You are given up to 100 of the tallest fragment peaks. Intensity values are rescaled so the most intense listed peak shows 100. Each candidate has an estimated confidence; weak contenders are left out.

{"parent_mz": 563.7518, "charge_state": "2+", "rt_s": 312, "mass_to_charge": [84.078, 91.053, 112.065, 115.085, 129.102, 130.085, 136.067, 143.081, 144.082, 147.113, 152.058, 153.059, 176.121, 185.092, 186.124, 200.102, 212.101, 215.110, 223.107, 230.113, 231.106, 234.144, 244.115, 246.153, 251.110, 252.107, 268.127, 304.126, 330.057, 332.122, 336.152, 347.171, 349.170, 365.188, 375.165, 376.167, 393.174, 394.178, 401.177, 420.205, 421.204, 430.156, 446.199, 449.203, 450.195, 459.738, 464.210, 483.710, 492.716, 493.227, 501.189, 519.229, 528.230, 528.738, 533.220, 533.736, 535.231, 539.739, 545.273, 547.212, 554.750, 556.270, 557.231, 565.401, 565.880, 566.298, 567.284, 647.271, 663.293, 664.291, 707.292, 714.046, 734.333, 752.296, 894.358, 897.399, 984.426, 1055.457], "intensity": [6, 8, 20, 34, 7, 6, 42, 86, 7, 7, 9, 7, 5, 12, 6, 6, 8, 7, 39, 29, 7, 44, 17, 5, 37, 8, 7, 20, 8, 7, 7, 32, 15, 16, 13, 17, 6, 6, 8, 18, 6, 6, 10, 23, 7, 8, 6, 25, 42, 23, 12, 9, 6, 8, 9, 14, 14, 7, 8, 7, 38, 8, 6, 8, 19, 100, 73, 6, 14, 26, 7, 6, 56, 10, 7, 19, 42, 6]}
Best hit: AASYAQDAN[Deamidated]SK
ID confidence: 99%
Runners-up: nothing close
PTMs: deamidation on N9; Elemental formula: C46H71N13O20; Calculated monoisotopic mass: 1125.4938 Da; Share of listed intensity explained: 45%; Cleavages seen: 10 of 10; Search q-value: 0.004; Measured neutral mass: 1125.489 Da
Explained peaks:
147.11  y1
234.14  y2
349.17  y3
420.21  y4
535.23  y5
663.29  y6
734.33  y7
897.40  y8
449.20  y8^2
984.43  y9
492.72  y9^2
1055.46  y10
528.23  y10^2
143.08  b2
230.11  b3
393.17  b4
464.21  b5
707.29  b7
129.10  y1-H2O
130.09  y1-NH3
483.71  y9-H2O^2
519.23  y10-H2O^2
212.10  b3-H2O
375.17  b4-H2O
446.20  b5-H2O
115.09  a2
554.75  precursor-H2O^2
200.10  int AQ
430.16  int QDAN[Deamidated]
450.20  int SYAQ

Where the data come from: Sample organism: Methylotuvimicrobium alcaliphilum 20Z. Recorded for this sample: material: cells; medium: Pi medium with methane. For digestion, trypsin was used. Spectrometer: 6550 iFunnel Q-TOF LC/MS.